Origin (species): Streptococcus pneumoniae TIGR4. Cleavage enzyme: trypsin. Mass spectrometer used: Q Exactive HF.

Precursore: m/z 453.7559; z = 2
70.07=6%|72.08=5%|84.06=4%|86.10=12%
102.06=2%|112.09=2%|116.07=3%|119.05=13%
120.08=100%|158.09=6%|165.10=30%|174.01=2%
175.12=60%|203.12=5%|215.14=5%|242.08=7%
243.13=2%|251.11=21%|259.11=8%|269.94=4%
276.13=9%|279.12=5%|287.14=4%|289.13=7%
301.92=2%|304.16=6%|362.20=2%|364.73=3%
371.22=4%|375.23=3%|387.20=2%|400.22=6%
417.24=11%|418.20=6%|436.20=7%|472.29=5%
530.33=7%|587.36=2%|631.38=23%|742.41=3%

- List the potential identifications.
  1) FQTLLER | confident, 99%

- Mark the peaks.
  86.10: imm. L/I
102.06: imm. E
112.09: imm. R-NH3
120.08: imm. F
158.09: y1-NH3
175.12: y1
215.14: internal-TL
243.13: internal-LE
259.11: b2-NH3
276.13: b2
287.14: y2-NH3
304.16: y2
371.22: y6-H2O²⁺
400.22: y3-NH3
417.24: y3
530.33: y4
631.38: y5
742.41: y6-NH3

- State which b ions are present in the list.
  b2.

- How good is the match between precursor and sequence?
  Theory gives m/z 453.7558; the error is then +0.2 ppm.

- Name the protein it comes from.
  ABC transporter, ATP-binding/permease protein (SP_2075, A0A0H2USC5), residues 181 to 187.

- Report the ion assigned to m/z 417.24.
  For m/z 417.24, the assignment is y3: the last 3 residues (LER), charge 1+.